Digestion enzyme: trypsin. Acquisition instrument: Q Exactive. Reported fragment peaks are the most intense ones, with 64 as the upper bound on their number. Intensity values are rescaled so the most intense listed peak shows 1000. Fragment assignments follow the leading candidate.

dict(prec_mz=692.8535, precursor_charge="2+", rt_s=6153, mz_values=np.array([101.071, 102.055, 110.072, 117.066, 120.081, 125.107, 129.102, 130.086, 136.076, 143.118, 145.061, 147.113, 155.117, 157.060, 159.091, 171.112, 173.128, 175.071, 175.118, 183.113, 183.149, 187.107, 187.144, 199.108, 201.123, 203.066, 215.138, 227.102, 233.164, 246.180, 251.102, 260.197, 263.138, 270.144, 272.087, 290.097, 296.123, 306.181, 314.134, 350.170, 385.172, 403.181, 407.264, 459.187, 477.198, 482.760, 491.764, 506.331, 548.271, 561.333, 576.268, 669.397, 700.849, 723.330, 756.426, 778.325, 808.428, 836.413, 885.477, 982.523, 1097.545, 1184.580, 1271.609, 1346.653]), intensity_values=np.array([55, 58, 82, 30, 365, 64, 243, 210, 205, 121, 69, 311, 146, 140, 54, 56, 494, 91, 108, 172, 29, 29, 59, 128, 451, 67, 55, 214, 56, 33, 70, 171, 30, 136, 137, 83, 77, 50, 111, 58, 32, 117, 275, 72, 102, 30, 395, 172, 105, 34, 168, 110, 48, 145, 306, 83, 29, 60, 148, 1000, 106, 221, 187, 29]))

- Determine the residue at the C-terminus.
  Residue: lysine (K).

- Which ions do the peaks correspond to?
  E immonium (102.055), F immonium (120.081), y1-H2O (129.102), y1-NH3 (130.086), Y immonium (136.076), y1 (147.113), SS-H2O internal (157.060), a2 (173.128), SS internal (175.071), b2-H2O (183.113), PE-CO internal (199.108), b2 (201.123), SD internal (203.066), PE internal (227.102), SY internal (251.102), y2 (260.197), YV internal (263.138), b3-H2O (270.144), SSD-H2O internal (272.087), SSD internal (290.097), PES-H2O internal (296.123), PES internal (314.134), SYV internal (350.170), b4-H2O (385.172), b4 (403.181), y3 (407.264), PESY internal (477.198), y8-H2O^2+ (482.760), y8^2+ (491.764), y4 (506.331), PESYV internal (576.268), y5 (669.397), PESYVF internal (723.330), y6 (756.426), y7 (885.477), y8 (982.523), y9 (1097.545), y10 (1184.580), y11 (1271.609)

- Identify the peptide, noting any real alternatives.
  1) LSSDPESYVFLK, probability 99%

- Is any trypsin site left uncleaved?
  Missed sites: 0.

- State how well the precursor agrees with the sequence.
  We calculate m/z 692.8534, so the error is +0.2 ppm.

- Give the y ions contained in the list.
  y1, y2, y3, y4, y5, y6, y7, y8, y9, y10 and y11.

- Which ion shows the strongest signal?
  What appears at m/z 982.523 is y8, namely the last 8 residues (PESYVFLK), charge 1+.